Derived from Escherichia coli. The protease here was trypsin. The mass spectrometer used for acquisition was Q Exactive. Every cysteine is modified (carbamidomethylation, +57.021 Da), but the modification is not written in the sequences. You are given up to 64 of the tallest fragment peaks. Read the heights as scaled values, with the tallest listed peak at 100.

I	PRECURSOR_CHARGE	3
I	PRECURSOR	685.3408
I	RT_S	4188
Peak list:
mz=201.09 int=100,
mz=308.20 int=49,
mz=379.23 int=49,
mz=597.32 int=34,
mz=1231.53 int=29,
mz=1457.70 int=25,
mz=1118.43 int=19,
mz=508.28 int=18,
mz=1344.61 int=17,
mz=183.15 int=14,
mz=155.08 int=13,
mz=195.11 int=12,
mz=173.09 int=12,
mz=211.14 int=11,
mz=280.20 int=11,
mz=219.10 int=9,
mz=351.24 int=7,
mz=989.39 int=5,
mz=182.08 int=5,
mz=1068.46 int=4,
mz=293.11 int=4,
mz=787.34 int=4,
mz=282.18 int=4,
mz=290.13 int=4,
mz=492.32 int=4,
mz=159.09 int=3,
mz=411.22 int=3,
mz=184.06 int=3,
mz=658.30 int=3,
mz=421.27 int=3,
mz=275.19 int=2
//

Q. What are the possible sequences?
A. YTQQHESDELILPPLAEA
Chance of being right: 99%
Other candidates: n/a

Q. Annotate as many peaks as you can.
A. y2 +EA = 219.10; y3 +A = 290.13; y6 +PPL = 597.32; b5 = 658.30; b6 +E = 787.34; b8 +SD = 989.39; b9 +E = 1118.43; b10 +L = 1231.53; b11 +I = 1344.61; b12 +L = 1457.70; y2-H2O = 201.09; LP-CO internal = 183.15; PP internal = 195.11; LP internal = 211.14; PLA internal = 282.18; LPP internal = 308.20; PPLA internal = 379.23; PLAE internal = 411.22; PPLAE internal = 508.28

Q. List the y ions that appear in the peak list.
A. y2, y3 and y6.